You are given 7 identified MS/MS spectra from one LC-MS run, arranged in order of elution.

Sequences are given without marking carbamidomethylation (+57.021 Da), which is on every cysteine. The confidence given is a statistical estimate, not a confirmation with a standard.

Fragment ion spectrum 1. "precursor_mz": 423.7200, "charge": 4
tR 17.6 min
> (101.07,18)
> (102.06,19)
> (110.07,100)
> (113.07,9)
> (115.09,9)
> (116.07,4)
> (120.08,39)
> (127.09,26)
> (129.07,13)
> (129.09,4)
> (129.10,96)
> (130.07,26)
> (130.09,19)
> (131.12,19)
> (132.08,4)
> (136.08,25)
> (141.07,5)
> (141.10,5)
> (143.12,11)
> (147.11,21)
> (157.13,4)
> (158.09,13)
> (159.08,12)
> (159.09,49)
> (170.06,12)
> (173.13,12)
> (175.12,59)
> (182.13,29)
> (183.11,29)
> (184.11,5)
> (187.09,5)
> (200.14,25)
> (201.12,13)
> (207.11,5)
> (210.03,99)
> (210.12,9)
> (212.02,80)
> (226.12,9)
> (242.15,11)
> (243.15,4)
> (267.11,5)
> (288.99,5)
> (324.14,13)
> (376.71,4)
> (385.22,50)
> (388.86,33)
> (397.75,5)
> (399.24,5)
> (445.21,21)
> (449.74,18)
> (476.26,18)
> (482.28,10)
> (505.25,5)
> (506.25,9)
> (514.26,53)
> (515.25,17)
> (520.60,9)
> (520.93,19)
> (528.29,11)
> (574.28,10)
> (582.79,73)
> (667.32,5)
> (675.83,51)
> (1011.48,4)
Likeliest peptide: IQVWHEEHRGMLR via the M+1 peak (0.90)
Modified residues: none | Chemical formula: C74H115N25O19S | Source protein: Moesin (MSN, P26038) | Organism: Homo sapiens
Annotation: immonium Q = 101.07, immonium E = 102.06, immonium H = 110.07, y1-NH3 = 158.09, immonium W = 159.09, y1 = 175.12, y3²⁺ = 210.12, b2 = 242.15, HE internal = 267.11, WH internal = 324.14, y6-NH3²⁺ = 376.71, y6²⁺ = 385.22, y9³⁺ = 388.86, y7²⁺ = 449.74, y4 = 476.26, y8-H2O²⁺ = 505.25, b12³⁺ = 506.25, y8²⁺ = 514.26, y9-NH3²⁺ = 574.28, y9²⁺ = 582.79, y10-NH3²⁺ = 667.32, y10²⁺ = 675.83

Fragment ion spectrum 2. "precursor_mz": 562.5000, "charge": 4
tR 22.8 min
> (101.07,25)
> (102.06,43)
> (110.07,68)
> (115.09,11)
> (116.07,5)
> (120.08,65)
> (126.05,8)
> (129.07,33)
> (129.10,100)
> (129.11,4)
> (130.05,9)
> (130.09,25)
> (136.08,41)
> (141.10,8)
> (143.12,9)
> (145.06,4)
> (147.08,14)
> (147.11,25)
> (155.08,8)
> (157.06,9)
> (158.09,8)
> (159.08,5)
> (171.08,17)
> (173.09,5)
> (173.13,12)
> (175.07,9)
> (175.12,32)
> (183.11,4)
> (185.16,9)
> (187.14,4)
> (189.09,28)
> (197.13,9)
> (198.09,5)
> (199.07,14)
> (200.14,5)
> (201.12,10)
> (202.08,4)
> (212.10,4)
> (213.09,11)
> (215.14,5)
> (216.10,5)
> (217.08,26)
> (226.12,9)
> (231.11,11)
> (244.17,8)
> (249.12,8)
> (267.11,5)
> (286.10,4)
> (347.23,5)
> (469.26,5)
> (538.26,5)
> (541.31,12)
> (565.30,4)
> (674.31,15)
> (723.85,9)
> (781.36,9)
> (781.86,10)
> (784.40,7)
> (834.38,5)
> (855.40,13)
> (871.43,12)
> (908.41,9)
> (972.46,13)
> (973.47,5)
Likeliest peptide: AGSSEFDSEHN(deam)LTSNEGHSLK (0.85)
Modified residues: deamidation on N11 | Chemical formula: C92H139N27O39 | Precursor error: -0.6 ppm | Source protein: RAS protein activator like-3 (RASAL3, Q86YV0) | Organism: Homo sapiens
Annotation: a2 = 101.07, immonium E = 102.06, immonium H = 110.07, immonium F = 120.08, b2 = 129.07, y1-H2O = 129.10, y1-NH3 = 130.09, y1 = 147.11, b3-H2O = 198.09, b3 = 216.10, y3 = 347.23, y5 = 541.31, y7 = 784.40, y8 = 871.43, y16²⁺ = 908.41, y9 = 972.46

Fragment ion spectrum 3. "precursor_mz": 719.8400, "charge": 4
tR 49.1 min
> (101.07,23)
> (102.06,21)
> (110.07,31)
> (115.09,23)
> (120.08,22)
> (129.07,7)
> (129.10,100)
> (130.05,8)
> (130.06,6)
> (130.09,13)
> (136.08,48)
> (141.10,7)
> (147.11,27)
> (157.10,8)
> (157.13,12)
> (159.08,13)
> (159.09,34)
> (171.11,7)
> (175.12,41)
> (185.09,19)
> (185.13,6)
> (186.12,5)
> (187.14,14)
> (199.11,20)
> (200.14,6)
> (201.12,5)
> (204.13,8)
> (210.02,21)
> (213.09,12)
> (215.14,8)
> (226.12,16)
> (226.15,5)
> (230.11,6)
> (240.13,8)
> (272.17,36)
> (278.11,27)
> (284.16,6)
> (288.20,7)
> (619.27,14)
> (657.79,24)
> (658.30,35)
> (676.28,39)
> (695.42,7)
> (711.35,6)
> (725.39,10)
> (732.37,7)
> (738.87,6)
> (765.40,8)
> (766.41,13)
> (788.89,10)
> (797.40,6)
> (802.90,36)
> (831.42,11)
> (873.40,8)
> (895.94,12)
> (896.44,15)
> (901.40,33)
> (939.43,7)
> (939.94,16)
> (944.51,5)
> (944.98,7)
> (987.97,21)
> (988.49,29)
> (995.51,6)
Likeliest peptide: RSQSCGPQPSWGASCPELRPHVEPR via the M+1 peak (0.85); alternatively RSQSCGPQ(deam)PSWGASCPELRPHVEPR (0.05)
The 1 Da shift has two readings: isotope or deamidation.
Modified residues: only the fixed ones | Chemical formula: C120H187N41O38S2 | Source protein: Keratinocyte proline-rich protein (KPRP, Q5T749) | Organism: Homo sapiens
Annotation under the best match: immonium Q = 101.07, immonium E = 102.06, immonium H = 110.07, immonium W = 159.09, y1 = 175.12, y2 = 272.17, b5 = 619.27, b6 = 676.28, y12²⁺ = 738.87, y14²⁺ = 802.90, a8 = 873.40, y15²⁺ = 895.94, b8 = 901.40, y17²⁺ = 987.97

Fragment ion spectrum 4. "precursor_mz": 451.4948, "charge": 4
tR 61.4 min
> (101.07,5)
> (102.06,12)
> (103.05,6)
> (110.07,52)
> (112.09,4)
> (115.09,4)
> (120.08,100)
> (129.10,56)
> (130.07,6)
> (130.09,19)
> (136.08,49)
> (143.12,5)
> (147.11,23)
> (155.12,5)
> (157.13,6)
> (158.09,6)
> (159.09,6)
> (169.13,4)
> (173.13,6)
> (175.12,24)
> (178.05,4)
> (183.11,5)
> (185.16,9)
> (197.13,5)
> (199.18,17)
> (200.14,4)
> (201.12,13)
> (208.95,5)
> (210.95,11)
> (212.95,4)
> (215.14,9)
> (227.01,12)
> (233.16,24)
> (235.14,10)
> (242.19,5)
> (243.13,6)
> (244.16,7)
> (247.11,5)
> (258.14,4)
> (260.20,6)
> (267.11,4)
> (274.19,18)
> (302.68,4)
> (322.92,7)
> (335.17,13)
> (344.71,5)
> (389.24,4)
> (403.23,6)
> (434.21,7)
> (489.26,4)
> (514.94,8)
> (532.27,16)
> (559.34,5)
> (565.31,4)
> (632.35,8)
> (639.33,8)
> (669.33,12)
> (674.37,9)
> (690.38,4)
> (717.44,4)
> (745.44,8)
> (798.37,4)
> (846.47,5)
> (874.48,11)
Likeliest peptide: FIYNRVVLEHEEVR (0.99)
Modified residues: none | Chemical formula: C82H127N23O23 | Precursor error: +1.4 ppm | Source protein: Coatomer subunit gamma-1 (COPG1, Q9Y678) | Organism: Homo sapiens
Annotation: immonium E = 102.06, immonium H = 110.07, immonium R-NH3 = 112.09, immonium F = 120.08, immonium Y = 136.08, y1-NH3 = 158.09, y1 = 175.12, LE-CO internal = 215.14, a2 = 233.16, LE internal = 243.13, EH internal = 267.11, y2 = 274.19, y5²⁺ = 335.17, y3 = 403.23, YNR internal = 434.21, y12³⁺ = 514.94, y4 = 532.27, y5 = 669.33, y11²⁺ = 690.38, y6 = 798.37

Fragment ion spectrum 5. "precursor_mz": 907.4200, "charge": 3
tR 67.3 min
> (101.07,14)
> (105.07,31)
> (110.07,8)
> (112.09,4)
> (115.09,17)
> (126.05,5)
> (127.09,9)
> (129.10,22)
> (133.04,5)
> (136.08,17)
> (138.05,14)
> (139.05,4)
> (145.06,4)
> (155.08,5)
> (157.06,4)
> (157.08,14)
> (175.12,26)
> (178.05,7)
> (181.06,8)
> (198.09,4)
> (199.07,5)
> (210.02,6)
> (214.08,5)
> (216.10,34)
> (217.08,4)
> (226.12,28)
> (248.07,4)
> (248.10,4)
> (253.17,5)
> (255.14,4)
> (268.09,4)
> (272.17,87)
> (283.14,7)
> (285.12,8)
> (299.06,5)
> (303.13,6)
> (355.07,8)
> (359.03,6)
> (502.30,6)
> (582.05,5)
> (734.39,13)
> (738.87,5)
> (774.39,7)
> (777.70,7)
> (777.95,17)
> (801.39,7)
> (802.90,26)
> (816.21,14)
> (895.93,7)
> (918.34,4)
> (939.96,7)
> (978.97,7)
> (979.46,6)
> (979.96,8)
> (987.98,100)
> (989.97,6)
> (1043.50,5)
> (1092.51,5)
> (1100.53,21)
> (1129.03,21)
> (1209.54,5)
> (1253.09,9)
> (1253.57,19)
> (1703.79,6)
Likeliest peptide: SQSCGPQPSWGASCPELRPHVEPR via the M+1 peak (0.90)
Modified residues: only the fixed ones | Chemical formula: C114H175N37O37S2 | Source protein: Keratinocyte proline-rich protein (KPRP, Q5T749) | Organism: Homo sapiens
Annotation: immonium Q = 101.07, immonium H = 110.07, immonium R-NH3 = 112.09, GP-CO internal = 127.09, immonium C(cam) = 133.04, GP internal = 155.08, y1 = 175.12, b2-H2O = 198.09, b2-NH3 = 199.07, b2 = 216.10, PQ internal = 226.12, SC internal = 248.07, y2-NH3 = 255.14, y2 = 272.17, GPQ internal = 283.14, b3-H2O = 285.12, b3 = 303.13, y8²⁺ = 502.30, y6 = 734.39, y12²⁺ = 738.87, y13²⁺ = 774.39, y14²⁺ = 802.90, y15²⁺ = 895.93, y17-H2O²⁺ = 978.97, y17-NH3²⁺ = 979.46, y17-NH3²⁺ iso1 = 979.96, y17²⁺ = 987.98, y18-NH3²⁺ = 1043.50, y19²⁺ = 1100.53, y20²⁺ = 1129.03

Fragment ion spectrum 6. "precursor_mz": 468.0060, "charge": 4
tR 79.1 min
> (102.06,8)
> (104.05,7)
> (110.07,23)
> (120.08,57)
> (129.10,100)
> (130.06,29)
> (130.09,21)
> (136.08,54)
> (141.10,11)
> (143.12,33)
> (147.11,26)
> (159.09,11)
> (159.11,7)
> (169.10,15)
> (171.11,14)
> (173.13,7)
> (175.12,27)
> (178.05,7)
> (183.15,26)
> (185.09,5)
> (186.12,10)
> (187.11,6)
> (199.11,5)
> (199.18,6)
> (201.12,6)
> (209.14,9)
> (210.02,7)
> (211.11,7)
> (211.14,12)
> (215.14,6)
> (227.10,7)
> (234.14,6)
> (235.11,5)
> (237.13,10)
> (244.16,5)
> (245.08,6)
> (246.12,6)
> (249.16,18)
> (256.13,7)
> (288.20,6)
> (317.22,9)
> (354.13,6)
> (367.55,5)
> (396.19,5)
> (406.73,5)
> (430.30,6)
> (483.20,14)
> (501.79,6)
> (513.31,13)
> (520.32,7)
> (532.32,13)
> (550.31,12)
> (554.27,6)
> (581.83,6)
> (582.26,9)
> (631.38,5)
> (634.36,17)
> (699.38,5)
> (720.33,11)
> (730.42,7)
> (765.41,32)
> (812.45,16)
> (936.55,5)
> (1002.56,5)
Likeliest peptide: IPASWTNPSGKYHIGIK (0.90)
Modified residues: none | Chemical formula: C87H133N23O23 | Precursor error: +0.2 ppm | Source protein: Tripeptidyl-peptidase 2 (TPP2, P29144) | Organism: Homo sapiens
Annotation: immonium H = 110.07, y1-H2O = 129.10, y1-NH3 = 130.09, immonium Y = 136.08, y1 = 147.11, immonium W = 159.09, y3²⁺ = 159.11, a2 = 183.15, b2 = 211.14, PAS internal = 256.13, y3 = 317.22, y4 = 430.30, y9²⁺ = 501.79, y10²⁺ = 550.31, y6 = 730.42, y9 = 1002.56

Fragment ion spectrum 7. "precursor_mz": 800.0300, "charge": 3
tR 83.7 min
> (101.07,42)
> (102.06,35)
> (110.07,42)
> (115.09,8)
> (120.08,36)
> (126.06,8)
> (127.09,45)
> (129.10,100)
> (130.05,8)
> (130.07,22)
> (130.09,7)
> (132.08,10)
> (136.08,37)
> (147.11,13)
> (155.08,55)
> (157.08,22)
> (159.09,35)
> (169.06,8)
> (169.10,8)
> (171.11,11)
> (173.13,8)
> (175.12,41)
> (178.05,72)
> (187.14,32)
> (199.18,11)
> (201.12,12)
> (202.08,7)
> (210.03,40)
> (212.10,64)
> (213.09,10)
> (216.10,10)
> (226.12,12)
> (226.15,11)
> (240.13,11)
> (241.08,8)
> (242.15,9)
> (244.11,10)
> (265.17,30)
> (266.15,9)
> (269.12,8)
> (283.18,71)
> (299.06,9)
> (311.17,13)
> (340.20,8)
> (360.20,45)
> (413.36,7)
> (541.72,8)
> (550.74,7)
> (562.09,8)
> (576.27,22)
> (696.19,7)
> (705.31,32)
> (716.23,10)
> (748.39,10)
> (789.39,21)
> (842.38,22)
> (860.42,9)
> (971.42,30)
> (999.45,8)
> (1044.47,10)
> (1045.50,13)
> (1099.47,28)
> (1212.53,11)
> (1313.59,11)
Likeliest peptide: GPGVGWENSAETLQEHETDANR via the M+1 peak (0.90)
Modified residues: none | Chemical formula: C99H149N31O39 | Source protein: Coiled-coil domain-containing protein 88B (CCDC88B, A6NC98) | Organism: Homo sapiens
Annotation: immonium Q = 101.07, immonium E = 102.06, immonium H = 110.07, a2 = 127.09, b2 = 155.08, immonium W = 159.09, y1 = 175.12, b3 = 212.10, a4 = 283.18, b4 = 311.17, y3 = 360.20, y9-NH3²⁺ = 541.72, y5 = 576.27, y6 = 705.31, y7 = 842.38, y8 = 971.42, y9 = 1099.47, y11 = 1313.59

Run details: The sample was prepared from Homo sapiens. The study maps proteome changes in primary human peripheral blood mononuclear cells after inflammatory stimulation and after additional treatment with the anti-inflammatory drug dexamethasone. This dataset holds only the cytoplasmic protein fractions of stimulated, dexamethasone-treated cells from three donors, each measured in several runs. Sample details: material: peripheral blood mononuclear cells; treatment: inflammatory stimulation plus dexamethasone; extract: cytoplasmic proteins. Digested with trypsin. Fragmentation method: HCD.